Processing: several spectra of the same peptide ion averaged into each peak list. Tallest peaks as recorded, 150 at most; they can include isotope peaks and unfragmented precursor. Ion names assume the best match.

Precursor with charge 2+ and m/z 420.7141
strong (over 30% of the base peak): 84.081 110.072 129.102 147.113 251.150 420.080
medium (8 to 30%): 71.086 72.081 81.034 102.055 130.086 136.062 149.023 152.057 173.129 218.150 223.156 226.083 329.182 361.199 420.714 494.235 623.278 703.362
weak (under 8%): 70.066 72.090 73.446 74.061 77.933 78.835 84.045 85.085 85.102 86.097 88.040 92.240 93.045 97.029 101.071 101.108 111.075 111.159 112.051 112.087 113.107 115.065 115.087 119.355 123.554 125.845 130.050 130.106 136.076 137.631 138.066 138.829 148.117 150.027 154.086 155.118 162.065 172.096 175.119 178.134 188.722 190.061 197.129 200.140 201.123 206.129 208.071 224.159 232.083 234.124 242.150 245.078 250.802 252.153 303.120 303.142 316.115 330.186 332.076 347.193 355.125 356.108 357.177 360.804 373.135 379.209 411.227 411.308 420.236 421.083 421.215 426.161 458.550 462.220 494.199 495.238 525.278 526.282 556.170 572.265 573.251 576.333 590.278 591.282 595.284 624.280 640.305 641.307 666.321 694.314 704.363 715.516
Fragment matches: 84.045 E-H2O immonium; 84.081 K-NH3 immonium; 85.085 K-NH3 immonium 13C; 86.097 L/I immonium; 88.040 D immonium; 101.071 Q immonium; 101.108 K immonium; 102.055 E immonium; 110.072 H immonium; 111.075 H immonium 13C; 129.102 y1-H2O; 130.086 y1-NH3; 130.106 y1-H2O 13C; 147.113 y1; 148.117 y1 13C; 200.140 y2-H2O; 201.123 y2-NH3; 218.150 y2; 223.156 a2; 224.159 a2 13C; 242.150 int(LQ); 245.078 int(DE); 251.150 b2; 252.153 b2 13C; 316.115 int(DEA); 329.182 y3-H2O; 330.186 y3-H2O 13C; 347.193 y3; 355.125 int(QDE-H2O); 357.177 int(LQD); 361.199 b3-H2O; 373.135 int(QDE); 379.209 b3; 420.714 parent^2; 421.215 parent^2 13C; 462.220 y4; 494.235 b4; 495.238 b4 13C; 572.265 y5-H2O; 573.251 y5-NH3; 590.278 y5; 591.282 y5 13C; 595.284 a5; 623.278 b5; 624.280 b5 13C; 666.321 a6; 694.314 b6; 703.362 y6; 704.363 y6 13C
Proposed peptides: {"HLQDEAK": "99%"}
Modified residues: none
Elemental formula: C35H57N11O13
Theoretical neutral mass: 839.4137 Da
Protein: Protein AsmA (asmA, P28249)
Organism: Escherichia coli
Stretches of unproven order: none

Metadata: The sample was sourced from Escherichia coli. Spectra were acquired by HCD fragmentation.